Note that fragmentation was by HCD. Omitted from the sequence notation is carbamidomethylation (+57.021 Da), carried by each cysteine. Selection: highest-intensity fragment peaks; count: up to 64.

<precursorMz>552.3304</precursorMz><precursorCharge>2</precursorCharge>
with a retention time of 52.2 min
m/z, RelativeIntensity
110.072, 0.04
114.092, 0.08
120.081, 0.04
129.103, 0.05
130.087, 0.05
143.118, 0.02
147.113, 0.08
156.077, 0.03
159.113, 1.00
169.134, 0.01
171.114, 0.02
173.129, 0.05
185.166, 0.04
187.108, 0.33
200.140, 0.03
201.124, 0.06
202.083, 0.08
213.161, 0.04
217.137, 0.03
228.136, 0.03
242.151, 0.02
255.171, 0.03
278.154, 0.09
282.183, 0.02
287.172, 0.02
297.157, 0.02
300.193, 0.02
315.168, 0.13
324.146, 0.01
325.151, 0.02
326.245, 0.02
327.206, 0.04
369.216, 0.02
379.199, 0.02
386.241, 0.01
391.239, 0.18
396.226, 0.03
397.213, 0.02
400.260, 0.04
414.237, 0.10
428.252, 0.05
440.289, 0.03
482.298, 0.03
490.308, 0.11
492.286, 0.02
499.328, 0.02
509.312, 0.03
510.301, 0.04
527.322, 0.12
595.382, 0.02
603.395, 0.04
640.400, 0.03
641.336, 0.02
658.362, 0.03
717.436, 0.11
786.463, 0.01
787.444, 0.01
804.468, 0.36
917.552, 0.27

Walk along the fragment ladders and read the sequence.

The precursor ion at m/z 552.3304 carries charge 2+, so its neutral mass is 1102.646 Da.

Series: y; read from: C-terminus; start: water plus a proton (19.018):
y1 147.113: +128.095 = K
y2 278.154: +131.041 = M
y3 391.239: +113.085 = L/I
y4 490.308: +99.069 = V
y5 603.395: +113.087 = L/I
y6 717.436: +114.041 = N
y7 804.468: +87.032 = S
y8 917.552: +113.084 = L/I
The gap from the last y ion to the whole peptide (MH+) is 186.10, which corresponds to possibly S + V

b fragments, read from the N-terminus, starting with one proton (1.007):
b2 187.108: +186.101 = possibly S + V
b3 300.193: +113.085 = L/I

These steps get as far as {186.101}LSNLVLMK, leaving the gaps open. L stands for leucine or isoleucine, which have the same mass.

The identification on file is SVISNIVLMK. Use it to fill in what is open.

SV accounts for the 186.101 gap (calc. 186.100).
The whole peptide comes to 1102.642 Da, against 1102.646 measured.

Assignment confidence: near certain
Assignments:
129.103  y(1)-H2O
130.087  y(1)-NH3
147.113  y(1)
159.113  a(2)
173.129  internal IS-CO
185.166  internal VI-CO
187.108  b(2)
200.140  internal NI-CO
201.124  internal IS
202.083  internal SN
213.161  internal VI
228.136  internal NI
278.154  y(2)
282.183  b(3)-H2O
297.157  internal ISN-H2O
300.193  b(3)
315.168  internal ISN
326.245  internal IVL
327.206  internal NIV
369.216  b(4)-H2O
391.239  y(3)
414.237  internal VISN
428.252  internal ISNI
440.289  internal NIVL
490.308  y(4)
603.395  y(5)
717.436  y(6)
786.463  y(7)-H2O
787.444  y(7)-NH3
804.468  y(7)
917.552  y(8)